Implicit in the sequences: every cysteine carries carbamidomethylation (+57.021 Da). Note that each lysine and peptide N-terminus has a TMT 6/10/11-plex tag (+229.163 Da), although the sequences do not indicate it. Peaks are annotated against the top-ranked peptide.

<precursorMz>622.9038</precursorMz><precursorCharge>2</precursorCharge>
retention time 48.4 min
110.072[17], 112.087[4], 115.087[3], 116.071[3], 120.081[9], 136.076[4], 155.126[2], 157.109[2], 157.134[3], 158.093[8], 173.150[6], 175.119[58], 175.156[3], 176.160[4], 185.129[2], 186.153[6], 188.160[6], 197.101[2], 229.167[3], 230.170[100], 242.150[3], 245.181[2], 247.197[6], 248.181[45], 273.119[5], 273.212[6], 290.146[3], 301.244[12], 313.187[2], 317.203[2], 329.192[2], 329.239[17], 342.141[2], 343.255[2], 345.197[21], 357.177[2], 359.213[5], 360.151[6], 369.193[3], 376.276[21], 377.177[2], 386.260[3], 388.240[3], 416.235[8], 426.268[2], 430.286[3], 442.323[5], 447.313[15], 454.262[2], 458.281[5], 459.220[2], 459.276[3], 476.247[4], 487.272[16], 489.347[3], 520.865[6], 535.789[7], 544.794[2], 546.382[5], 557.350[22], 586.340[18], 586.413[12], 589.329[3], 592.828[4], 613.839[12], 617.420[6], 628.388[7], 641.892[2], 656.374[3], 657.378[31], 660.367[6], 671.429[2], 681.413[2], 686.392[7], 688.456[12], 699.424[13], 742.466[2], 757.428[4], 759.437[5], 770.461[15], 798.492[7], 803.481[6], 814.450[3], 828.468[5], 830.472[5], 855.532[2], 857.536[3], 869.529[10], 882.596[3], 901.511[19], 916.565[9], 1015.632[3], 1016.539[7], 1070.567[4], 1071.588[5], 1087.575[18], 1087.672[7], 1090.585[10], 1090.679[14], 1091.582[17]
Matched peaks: y1+ +K at 376.276 | y2+ +A at 447.313 | y3+ +V at 546.382 | y4+ +A at 617.420 | y5+ +A at 688.456 | y6+ +D at 803.481 | y7+ +L at 916.565 | b1+ +V at 329.239 | b2+ +L at 442.323 | b3+ +D at 557.350 | b4+ +A at 628.388 | b5+ +A at 699.424 | b6+ +V at 798.492 | b7+ +A at 869.529 | y2-NH3+ at 430.286 | y5-NH3+ at 671.429 | b5-H2O+ at 681.413 | a1+ at 301.244 | internal-AAV at 242.150 | internal-AAVA at 313.187 | internal-DAAV at 357.177 | cleaved tag at 230.170
Interpretation: VLDAAVAK
Estimated probability: 0.99
Chemical formula: C51[13C]8H103N11[15N]2O15; Calculated mass: 1243.7906 Da; Error: +2.0 ppm; Matched intensity: 33%; Bonds covered: 7 of 7; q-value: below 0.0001; Stretches of unproven order: none
Looks chimeric with: DLVEAAPKPIK (3+, m/z 623.40): b2+ at 458.281 | y3+ at 586.413 | b4+ at 686.392 | b5+ at 757.428 | b6+ at 828.468

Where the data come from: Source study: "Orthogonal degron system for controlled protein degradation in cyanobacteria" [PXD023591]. Sample: Synechococcus elongatus PCC 7942 = FACHB-805. Sample conditions: strain: PCC 7942; method: TMT labelling, nanoLC-MS/MS Q Exactive HF-X, HCD DDA; mixed conditions: uninduced, 2 h induced, 4 h induced degron system (3 replicates each). Protease: trypsin.